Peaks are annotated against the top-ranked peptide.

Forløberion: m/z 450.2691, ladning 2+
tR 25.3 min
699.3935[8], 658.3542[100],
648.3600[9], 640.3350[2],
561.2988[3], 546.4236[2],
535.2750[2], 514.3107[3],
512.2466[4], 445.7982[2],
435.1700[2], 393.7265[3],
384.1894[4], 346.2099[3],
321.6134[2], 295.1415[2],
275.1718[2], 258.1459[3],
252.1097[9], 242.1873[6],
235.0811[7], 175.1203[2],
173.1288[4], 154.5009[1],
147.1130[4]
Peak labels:
147.1130 → y(1) +K
275.1718 → y(2) +Q
346.2099 → y(3) +A
561.2988 → y(5) +SQ
658.3542 → y(6) +P
393.7265 → y(7)^2 +K
242.1873 → b(2) +LK
258.1459 → y(2)-NH3
640.3350 → y(6)-H2O
384.1894 → int. PSQA
512.2466 → int. PSQAQ
Ranked matches: {"LKPSQAQK": "99%"}
Modifications: none; Error: +0.0 ppm; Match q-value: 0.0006; Observed mass: 898.524 Da; Residues the ladder does not order: S4-Q5

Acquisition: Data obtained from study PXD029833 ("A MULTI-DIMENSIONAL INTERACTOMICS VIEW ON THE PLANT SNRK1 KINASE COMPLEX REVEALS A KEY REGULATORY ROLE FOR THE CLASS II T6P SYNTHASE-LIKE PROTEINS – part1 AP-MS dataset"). Taxonomy: Arabidopsis thaliana. The enzyme used for digestion was trypsin.